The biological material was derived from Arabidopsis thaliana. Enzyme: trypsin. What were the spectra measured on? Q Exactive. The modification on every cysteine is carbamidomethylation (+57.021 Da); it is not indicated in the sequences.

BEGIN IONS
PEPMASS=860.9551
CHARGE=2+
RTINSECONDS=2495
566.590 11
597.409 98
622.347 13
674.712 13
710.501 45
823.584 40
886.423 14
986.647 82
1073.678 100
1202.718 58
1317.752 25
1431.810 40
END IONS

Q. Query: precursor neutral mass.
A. Mass (neutral) 1719.896 Da, computed as (m/z − 1.00728) × 2.

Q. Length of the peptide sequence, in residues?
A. It has 15 residues.

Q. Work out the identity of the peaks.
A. 597.409: y5, 710.501: y6, 823.584: y7, 986.647: y8, 1073.678: y9, 1202.718: y10, 1317.752: y11, 1431.810: y12

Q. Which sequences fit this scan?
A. SAMNDESYILPVLLR
Estimated probability: 0.99
Other candidates: nothing close

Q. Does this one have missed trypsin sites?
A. No missed cleavages.